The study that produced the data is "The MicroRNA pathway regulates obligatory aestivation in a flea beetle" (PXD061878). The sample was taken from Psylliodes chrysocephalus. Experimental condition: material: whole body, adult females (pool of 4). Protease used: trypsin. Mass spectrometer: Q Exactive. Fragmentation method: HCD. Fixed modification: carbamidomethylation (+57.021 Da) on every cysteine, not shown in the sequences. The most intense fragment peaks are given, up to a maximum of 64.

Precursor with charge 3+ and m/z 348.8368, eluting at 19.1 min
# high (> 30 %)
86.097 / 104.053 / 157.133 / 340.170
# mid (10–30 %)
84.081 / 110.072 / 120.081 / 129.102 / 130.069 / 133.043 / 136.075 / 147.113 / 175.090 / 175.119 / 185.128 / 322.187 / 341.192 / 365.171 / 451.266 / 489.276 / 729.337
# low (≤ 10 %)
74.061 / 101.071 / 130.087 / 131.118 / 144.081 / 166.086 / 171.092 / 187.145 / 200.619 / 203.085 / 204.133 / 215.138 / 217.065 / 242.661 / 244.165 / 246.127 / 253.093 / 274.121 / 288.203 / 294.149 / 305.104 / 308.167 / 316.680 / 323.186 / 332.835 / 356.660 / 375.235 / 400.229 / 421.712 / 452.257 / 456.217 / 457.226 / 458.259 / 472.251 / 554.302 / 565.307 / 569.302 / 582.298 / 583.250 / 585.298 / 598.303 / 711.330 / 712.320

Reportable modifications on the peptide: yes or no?
Modified: yes (deamidation on N6).

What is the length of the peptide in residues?
9 amino acid residues.

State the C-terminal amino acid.
That is lysine (K).

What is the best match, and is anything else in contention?
  MAICIN[Deamidated]HGK | 99%

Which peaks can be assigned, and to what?
74.061 y1 2+, 84.081 imm. K-NH3, 86.097 imm. L/I, 104.053 imm. M, 110.072 imm. H, 129.102 y1-H2O, 130.087 y1-NH3, 133.043 imm. C(cam), 147.113 y1, 157.133 internal-AI-CO, 175.090 a2, 185.128 internal-AI, 203.085 b2, 204.133 y2, 246.127 internal-IC-CO, 253.093 internal-N[Deamidated]H, 274.121 internal-IC, 341.192 y3, 356.660 y6-NH3 2+, 365.171 y6 2+, 421.712 y7 2+, 456.217 y4, 457.226 y8 2+, 569.302 y5, 729.337 y6

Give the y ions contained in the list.
y1, y2, y3, y4, y5, y6, y7 and y8.

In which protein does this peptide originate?
Uncharacterized protein (PSYICH_LOCUS1980, A0A9P0G516), residues 62 to 70.

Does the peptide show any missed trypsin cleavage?
None.

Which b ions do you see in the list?
b2.